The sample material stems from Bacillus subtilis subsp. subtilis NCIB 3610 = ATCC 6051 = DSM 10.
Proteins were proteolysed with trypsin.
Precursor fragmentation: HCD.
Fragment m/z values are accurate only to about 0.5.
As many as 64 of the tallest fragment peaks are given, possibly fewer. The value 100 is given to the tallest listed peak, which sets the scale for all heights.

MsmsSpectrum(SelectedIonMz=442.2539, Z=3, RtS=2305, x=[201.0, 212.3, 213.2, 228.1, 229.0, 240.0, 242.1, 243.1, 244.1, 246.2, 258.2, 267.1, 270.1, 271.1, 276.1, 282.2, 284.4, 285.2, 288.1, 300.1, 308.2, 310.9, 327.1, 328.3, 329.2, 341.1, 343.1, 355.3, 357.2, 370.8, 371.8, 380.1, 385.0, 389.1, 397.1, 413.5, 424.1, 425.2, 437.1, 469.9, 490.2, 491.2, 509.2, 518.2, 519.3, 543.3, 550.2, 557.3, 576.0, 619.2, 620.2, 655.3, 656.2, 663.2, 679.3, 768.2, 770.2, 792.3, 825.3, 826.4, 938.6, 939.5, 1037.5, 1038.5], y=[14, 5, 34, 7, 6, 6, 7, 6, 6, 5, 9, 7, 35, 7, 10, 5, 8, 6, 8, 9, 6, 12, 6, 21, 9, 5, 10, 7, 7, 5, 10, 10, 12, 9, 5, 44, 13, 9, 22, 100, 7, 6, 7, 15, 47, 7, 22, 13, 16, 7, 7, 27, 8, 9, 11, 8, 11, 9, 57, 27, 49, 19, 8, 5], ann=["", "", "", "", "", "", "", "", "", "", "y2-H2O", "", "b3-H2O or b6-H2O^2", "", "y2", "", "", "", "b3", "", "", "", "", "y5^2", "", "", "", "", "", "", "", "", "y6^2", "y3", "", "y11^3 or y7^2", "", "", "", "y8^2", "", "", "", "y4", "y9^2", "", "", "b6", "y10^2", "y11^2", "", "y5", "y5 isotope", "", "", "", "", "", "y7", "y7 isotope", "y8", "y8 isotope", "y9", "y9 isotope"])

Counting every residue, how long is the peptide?
It has 12 residues.

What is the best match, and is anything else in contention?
{"SSLVLGLHEIEK": "confident"}

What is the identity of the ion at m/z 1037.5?
m/z 1037.5 represents y9, namely the last 9 residues (VLGLHEIEK), charge 1+.

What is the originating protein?
Rifampicin phosphotransferase (rph, O34309), residues 2 to 13.

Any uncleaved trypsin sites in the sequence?
Missed cleavages: none.

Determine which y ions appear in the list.
y2, y3, y4, y5, y6, y7, y8, y9, y10 and y11.